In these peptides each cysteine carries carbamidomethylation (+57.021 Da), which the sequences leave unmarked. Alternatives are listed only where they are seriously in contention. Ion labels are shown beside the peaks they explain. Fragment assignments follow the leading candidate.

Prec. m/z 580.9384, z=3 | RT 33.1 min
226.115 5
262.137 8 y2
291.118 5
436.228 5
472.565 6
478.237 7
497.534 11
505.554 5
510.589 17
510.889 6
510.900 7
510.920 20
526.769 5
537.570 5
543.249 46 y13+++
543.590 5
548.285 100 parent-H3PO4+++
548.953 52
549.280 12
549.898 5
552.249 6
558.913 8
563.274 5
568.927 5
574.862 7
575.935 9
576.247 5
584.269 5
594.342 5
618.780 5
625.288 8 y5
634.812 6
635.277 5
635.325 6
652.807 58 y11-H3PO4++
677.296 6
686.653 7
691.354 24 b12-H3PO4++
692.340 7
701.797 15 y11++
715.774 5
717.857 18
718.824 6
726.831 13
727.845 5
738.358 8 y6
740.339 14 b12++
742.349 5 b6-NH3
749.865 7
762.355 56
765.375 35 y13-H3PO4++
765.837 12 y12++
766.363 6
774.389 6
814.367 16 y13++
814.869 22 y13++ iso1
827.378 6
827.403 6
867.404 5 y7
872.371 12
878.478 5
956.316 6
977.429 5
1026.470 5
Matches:
* LPKPS[+79.9663]RDELFTDDK [very strong]
Modified residues: phosphorylation on S5; Formula: C73H118N19O28P; Calculated mass: 1739.8131 Da; Explained intensity: 46%; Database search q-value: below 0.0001; Order not shown by the fragments: P4-D7, F10-D12, D13-K14

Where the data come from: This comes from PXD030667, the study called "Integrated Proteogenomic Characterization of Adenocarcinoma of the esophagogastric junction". The sample was sourced from Homo sapiens. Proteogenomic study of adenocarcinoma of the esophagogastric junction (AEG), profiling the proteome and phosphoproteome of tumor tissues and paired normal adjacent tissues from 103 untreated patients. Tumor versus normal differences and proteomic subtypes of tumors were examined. The proteins had been digested by trypsin. Measured on autoflex.